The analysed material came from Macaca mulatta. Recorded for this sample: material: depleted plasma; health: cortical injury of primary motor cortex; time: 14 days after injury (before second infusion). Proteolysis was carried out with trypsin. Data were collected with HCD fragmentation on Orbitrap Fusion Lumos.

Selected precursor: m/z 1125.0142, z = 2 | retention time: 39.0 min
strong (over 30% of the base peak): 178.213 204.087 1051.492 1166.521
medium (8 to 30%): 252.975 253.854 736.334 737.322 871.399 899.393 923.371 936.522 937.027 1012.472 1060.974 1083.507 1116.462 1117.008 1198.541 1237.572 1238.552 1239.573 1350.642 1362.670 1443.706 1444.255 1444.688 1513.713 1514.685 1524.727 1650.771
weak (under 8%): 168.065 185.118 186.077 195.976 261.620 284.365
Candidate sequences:
* KC[Carbamidomethyl]YFHYLAN[Deamidated]GYNENNGRK (confidence 90%)
PTMs: carbamidomethylation on C2 and deamidation on N9
Explained intensity: 47%
Bond coverage: 7 of 17
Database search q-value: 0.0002
Stretches of unproven order: C2-F4, G10-K18
Fragment assignments:
  736.334 b5
  871.399 a6
  899.393 b6
  1012.472 b7
  1051.492 y9
  1060.974 y17^2
  1083.507 b8
  1166.521 y10
  1198.541 b9
  1237.572 y11
  1238.552 b10-17
  1350.642 y12
  1513.713 y13
  1514.685 b12-18
  1650.771 y14